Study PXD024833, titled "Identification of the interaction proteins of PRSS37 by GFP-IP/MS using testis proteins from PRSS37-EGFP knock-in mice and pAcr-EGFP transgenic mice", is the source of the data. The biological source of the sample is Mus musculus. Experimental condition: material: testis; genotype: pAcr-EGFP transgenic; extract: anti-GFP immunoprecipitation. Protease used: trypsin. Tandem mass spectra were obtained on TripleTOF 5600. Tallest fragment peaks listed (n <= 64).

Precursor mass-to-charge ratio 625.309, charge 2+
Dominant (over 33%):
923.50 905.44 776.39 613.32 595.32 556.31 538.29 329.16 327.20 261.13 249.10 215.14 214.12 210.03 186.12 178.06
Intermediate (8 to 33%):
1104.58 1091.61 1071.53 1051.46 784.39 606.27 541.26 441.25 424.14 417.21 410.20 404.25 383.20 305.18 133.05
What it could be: {"NVLM(ox)YGPPGTGK": "90%"}
Matched intensity: 45%
Backbone bonds with an ion: 6 of 11
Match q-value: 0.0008
Source protein: ATPase family AAA domain-containing protein 3A (Atad3a, Q925I1)
Protein positions: 346-357
Precursor neutral mass: 1248.603 Da
Stretches of unproven order: N1-V2, P7-G9, T10-K12
Fragment annotation:
mz,ion
186.12,a2
214.12,b2
305.18,y3
327.20,b3
410.20,internal PPGTG
441.25,y5-H2O
538.29,y6-H2O
556.31,y6
595.32,y7-H2O
613.32,y7
776.39,y8